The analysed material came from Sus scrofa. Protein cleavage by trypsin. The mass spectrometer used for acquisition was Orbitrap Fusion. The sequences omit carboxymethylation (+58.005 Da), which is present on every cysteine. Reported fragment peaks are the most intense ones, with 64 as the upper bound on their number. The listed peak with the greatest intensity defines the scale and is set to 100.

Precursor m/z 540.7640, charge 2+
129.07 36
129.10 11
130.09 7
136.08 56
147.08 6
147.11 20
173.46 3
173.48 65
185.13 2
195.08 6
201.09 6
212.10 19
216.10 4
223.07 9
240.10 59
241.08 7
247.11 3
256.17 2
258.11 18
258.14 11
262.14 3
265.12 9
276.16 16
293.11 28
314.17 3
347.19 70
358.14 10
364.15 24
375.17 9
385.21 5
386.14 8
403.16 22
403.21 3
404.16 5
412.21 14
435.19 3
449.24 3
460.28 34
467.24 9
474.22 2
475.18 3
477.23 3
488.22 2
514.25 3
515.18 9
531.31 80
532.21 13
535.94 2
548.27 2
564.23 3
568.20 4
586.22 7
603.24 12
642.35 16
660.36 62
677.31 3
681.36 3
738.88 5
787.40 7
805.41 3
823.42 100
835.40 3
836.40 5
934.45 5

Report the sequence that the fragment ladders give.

The precursor sits at m/z 540.7640 with charge 2+, so the neutral mass is 1079.513 Da.

y ladder from the C-terminus, baseline water + proton = 19.018:
y1 147.11: +128.09 = K
y2 276.16: +129.05 = E
y3 347.19: +71.03 = A
y4 460.28: +113.09 = L/I
y5 531.31: +71.03 = A
y6 660.36: +129.05 = E
y7 823.42: +163.06 = Y
The whole peptide (MH+) lies 257.10 above the last y ion, matching perhaps A + W, or E + Q (order unknown)

That gives (257.10 Da)YEALAEK; these steps do not settle the rest. I and L are not distinguished.

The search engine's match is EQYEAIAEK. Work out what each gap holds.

257.10: EQ, 257.101 by calculation
Total: 1079.514 Da calculated, 1079.513 Da from the precursor.

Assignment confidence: secure, 99%
Ions assigned: 147.11 is y1, 276.16 is y2, 347.19 is y3, 460.28 is y4, 531.31 is y5, 660.36 is y6, 823.42 is y7, 412.21 is y7(2+), 258.11 is b2, 129.10 is y1-H2O, 130.09 is y1-NH3, 258.14 is y2-H2O, 642.35 is y6-H2O, 805.41 is y7-H2O, 403.21 is y7-H2O(2+), 934.45 is y8-NH3, 467.24 is y8-H2O(2+), 240.10 is b2-H2O, 241.08 is b2-NH3, 403.16 is b3-H2O, 532.21 is b4-H2O, 603.24 is b5-H2O, 185.13 is internal AI, 201.09 is internal EA, 256.17 is internal AIA, 265.12 is internal YE-CO, 293.11 is internal YE, 314.17 is internal EAI, 364.15 is internal YEA, 385.21 is internal EAIA, 477.23 is internal YEAI, 136.08 is imm Y